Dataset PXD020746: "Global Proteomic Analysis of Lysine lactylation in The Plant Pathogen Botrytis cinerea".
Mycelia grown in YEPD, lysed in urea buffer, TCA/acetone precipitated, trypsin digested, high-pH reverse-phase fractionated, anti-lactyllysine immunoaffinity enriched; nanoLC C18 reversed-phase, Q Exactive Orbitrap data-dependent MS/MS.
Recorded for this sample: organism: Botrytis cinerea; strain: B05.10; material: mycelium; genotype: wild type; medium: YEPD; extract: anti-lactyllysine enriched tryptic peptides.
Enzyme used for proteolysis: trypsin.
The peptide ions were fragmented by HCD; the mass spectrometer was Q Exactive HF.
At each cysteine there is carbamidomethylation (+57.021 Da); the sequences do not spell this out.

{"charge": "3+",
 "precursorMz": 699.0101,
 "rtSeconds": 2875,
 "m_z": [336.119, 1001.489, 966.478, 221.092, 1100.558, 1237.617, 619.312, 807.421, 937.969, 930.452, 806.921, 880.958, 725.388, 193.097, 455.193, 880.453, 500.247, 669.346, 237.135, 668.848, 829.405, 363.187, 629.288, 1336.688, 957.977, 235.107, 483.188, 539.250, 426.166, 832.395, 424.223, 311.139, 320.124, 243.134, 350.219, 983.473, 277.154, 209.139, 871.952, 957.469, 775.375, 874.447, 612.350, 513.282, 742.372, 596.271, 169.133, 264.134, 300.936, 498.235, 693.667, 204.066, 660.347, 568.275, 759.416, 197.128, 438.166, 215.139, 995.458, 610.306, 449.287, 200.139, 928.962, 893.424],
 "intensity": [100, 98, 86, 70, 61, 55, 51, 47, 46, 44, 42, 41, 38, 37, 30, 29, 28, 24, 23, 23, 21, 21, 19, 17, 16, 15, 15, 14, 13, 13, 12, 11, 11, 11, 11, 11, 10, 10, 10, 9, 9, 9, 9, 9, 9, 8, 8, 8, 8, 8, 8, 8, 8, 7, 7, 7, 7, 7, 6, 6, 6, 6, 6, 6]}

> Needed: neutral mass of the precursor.
The m/z less the proton mass (1.00728), all multiplied by 3, is 2094.008 Da.

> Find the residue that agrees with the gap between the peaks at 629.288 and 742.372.
The step is 113.084; leucine or isoleucine (L/I) has residue mass 113.084 and matches it.

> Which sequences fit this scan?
{"YGDFYLVHVATSLEHSEK": "99%"}

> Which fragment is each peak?
336.12 [b3+]; 1001.49 [y9+]; 966.48 [y17++]; 221.09 [b2+]; 1100.56 [y10+]; 1237.62 [y11+]; 619.31 [y11++]; 807.42 [y14++ M+1]; 937.97 [y16++]; 930.45 [y8+]; 806.92 [y14++]; 880.96 [y15++ M+1]; 725.39 [y13++]; 193.10 [a2+]; 455.19 [a4+]; 880.45 [y15++]; 500.25 [y4+]; 669.35 [y12++ M+1]; 237.14 [int. VH]; 668.85 [y12++]; 829.41 [y7+]; 363.19 [y3+]; 629.29 [y5+]; 1336.69 [y12+]; 957.98 [y17-H2O++ M+1]; 483.19 [b4+]; 539.25 [int. DFYL]; 426.17 [int. DFY]; 424.22 [int. FYL]; 311.14 [int. FY]; 320.12 [int. GDF]; 243.13 [int. LE]; 350.22 [int. LVH]; 983.47 [y9-H2O+]; 277.15 [int. YL]; 209.14 [int. VH-CO]; 957.47 [y17-H2O++]; 513.28 [int. YLVH]; 742.37 [y6+]; 498.24 [b8++]; 215.14 [int. LE-CO]; 995.46 [b8+]; 610.31 [y11-H2O++]; 449.29 [int. LVHV]; 928.96 [y16-H2O++]